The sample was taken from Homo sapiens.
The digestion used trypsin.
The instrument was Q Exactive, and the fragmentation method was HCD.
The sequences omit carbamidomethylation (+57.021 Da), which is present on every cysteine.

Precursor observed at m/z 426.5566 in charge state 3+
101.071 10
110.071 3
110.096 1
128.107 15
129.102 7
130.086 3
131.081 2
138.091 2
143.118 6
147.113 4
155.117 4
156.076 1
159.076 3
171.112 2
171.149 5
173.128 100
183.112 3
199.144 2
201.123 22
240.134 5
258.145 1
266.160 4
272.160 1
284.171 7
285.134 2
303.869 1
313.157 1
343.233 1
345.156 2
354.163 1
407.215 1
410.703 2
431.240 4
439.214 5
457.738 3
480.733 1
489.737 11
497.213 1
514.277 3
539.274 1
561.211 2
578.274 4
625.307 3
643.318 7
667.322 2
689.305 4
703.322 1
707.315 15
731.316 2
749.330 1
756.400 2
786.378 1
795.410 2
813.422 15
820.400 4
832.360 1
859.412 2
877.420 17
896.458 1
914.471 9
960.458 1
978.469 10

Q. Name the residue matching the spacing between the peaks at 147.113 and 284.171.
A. It works out to 137.058, which fits histidine (H) (residue mass 137.059).

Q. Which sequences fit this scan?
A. TVVTGIEM[+15.9949]FHK
Certainty: near certain

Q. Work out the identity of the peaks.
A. 110.071 -> immonium H, 129.102 -> y1-H2O, 130.086 -> y1-NH3, 131.081 -> int TG-CO, 143.118 -> int GI-CO, 147.113 -> y1, 159.076 -> int TG, 171.112 -> int GI, 171.149 -> int VV-CO, 173.128 -> a2, 183.112 -> b2-H2O, 199.144 -> int VV, 201.123 -> b2, 240.134 -> int VTG-H2O, 258.145 -> int VTG, 266.160 -> y2-H2O, 272.160 -> int TGI, 284.171 -> y2, 285.134 -> int FH, 345.156 -> y5-H2O^2, 354.163 -> y5^2, 407.215 -> y7-CH4SO^2, 410.703 -> y6^2, 431.240 -> y3, 439.214 -> y7^2, 457.738 -> y8-CH4SO^2, 480.733 -> y8-H2O^2, 489.737 -> y8^2, 514.277 -> y4-CH4SO, 539.274 -> y9^2, 561.211 -> int EM[+15.9949]FH, 578.274 -> y4, 643.318 -> y5-CH4SO, 689.305 -> y5-H2O, 707.315 -> y5, 756.400 -> y6-CH4SO, 813.422 -> y7-CH4SO, 820.400 -> y6, 859.412 -> y7-H2O, 877.420 -> y7, 914.471 -> y8-CH4SO, 960.458 -> y8-H2O, 978.469 -> y8

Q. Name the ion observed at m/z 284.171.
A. The peak at m/z 284.171 is assigned to y2, which represents the last 2 residues (HK), charge 1+.